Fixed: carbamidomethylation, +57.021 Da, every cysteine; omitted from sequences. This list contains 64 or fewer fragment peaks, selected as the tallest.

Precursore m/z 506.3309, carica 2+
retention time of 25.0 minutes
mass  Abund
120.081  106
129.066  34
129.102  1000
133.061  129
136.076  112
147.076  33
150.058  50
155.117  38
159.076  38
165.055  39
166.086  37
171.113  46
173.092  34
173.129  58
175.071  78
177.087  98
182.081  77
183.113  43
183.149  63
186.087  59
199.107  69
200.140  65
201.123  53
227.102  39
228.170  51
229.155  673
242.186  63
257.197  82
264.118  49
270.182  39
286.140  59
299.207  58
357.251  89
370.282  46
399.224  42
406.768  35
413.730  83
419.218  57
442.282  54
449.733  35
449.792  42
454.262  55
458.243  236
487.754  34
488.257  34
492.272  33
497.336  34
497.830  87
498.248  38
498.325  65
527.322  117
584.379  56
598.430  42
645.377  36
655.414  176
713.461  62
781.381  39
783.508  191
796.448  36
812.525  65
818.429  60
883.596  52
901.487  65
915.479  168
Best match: KAVDIKKPL [0.99]
PTMs: none
Mass error: -1.5 ppm
Share of listed intensity explained: 33%
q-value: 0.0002
Protein match: Malonyl-CoA-acyl carrier protein transacylase, mitochondrial (MCAT, Q8IVS2)
Location: 286-294
Protein's organism: Homo sapiens
Observed mass: 1010.647 Da
Fragment ions:
* 183.113 = b2-NH3
* 199.107 = b4-NH3 2+
* 200.140 = b2
* 229.155 = y2
* 286.140 = internal-AVD
* 299.207 = b3
* 357.251 = y3
* 370.282 = internal-IKK
* 399.224 = internal-AVDI
* 406.768 = y7 2+
* 442.282 = y8 2+
* 527.322 = b5
* 598.430 = y5
* 655.414 = b6
* 713.461 = y6
* 783.508 = b7
* 812.525 = y7

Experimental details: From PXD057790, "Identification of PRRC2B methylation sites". Sample source (organism): Homo sapiens. The sample: strain: HEK 293T; extract: chymotrypsin digest. Enzymatic digestion was performed using chymotrypsin. Run on Q Exactive, fragmented with HCD.